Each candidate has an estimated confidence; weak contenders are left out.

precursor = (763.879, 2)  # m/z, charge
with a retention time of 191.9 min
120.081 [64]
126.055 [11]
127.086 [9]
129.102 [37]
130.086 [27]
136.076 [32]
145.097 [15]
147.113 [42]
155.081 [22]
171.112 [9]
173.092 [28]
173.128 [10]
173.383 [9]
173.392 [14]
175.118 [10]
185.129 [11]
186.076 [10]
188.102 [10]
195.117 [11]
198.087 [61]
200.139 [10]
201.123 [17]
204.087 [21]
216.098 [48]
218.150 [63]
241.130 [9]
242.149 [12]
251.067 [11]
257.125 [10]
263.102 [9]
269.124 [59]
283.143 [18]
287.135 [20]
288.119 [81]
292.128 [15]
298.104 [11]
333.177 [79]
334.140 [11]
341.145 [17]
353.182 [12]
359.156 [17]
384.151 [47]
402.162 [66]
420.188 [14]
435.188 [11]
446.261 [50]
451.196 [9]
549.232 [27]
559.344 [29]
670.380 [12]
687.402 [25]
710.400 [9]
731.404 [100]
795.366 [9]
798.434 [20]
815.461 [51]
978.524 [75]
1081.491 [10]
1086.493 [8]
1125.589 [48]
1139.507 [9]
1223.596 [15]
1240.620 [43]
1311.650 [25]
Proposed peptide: (carb)-ATADFYQQLLDAK
Chance of being right: 0.90
Explained intensity: 79%
Cleavages seen: 11 of 12
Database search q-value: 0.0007
Residues the ladder does not order: A1-T2
Assignments: 120.08 -> imm. F, 129.10 -> y1-H2O, 130.09 -> y1-NH3, 136.08 -> imm. Y, 145.10 -> internal TA-CO, 147.11 -> y1, 155.08 -> internal TA-H2O, 173.09 -> internal TA, 188.10 -> a2, 198.09 -> b2-H2O, 200.14 -> y2-H2O, 201.12 -> y2-NH3, 216.10 -> b2, 218.15 -> y2, 242.15 -> internal QL, 257.13 -> internal QQ, 263.10 -> internal DF, 269.12 -> b3-H2O, 287.14 -> b3, 288.12 -> internal TAD, 292.13 -> internal YQ, 333.18 -> y3, 334.14 -> internal ADF, 384.15 -> b4-H2O, 402.16 -> b4, 420.19 -> internal YQQ, 435.19 -> internal TADF, 446.26 -> y4, 549.23 -> b5, 559.34 -> y5, 670.38 -> y6-NH3, 687.40 -> y6, 798.43 -> y7-NH3, 815.46 -> y7, 978.52 -> y8, 1081.49 -> b9, 1125.59 -> y9, 1223.60 -> y10-NH3, 1240.62 -> y10, 1311.65 -> y11

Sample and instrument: Digestion of the proteins employed trypsin. Acquisition: HCD on Orbitrap Fusion.